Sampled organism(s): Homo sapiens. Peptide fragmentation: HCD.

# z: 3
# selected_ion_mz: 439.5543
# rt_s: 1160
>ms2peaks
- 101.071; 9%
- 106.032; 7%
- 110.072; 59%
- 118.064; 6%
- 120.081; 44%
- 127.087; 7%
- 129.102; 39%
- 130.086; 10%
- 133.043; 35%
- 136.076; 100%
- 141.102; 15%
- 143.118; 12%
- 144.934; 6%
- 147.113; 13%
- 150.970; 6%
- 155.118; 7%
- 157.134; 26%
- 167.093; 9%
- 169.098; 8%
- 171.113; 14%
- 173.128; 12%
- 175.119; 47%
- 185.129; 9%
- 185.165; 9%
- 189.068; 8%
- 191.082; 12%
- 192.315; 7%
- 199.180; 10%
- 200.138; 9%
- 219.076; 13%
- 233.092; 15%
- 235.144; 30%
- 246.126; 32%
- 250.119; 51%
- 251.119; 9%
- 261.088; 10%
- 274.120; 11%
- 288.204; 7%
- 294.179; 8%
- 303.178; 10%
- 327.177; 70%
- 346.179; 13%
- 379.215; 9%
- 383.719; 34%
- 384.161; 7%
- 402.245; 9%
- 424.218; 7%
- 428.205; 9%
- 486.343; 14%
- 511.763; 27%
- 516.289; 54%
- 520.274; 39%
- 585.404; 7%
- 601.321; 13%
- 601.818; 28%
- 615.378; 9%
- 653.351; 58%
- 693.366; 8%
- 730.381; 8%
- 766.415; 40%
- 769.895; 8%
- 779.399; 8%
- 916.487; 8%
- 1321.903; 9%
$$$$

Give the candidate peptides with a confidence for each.
NYC(+57.02)LIHNVQR
Confidence: 0.99

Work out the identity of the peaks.
Q immonium 101.071 | H immonium 110.072 | C(cam) immonium 133.043 | Y immonium 136.076 | y1 175.119 | internal C(+57.02)L-CO 246.126 | a2 250.119 | b2-NH3 261.088 | internal C(+57.02)L 274.120 | y2 303.178 | y5^2 327.177 | y6^2 383.719 | y3 402.245 | y8-NH3^2 511.763 | y4 516.289 | y8^2 520.274 | y9^2 601.818 | y5 653.351

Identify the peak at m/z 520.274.
The ion at m/z 520.274 is y8^2, corresponding to the last 8 residues (CLIHNVQR), charge 2+.

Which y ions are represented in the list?
y1, y2, y3, y4, y5, y6, y8 and y9.

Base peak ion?
m/z 136.076 represents Y immonium, namely the immonium ion of tyrosine.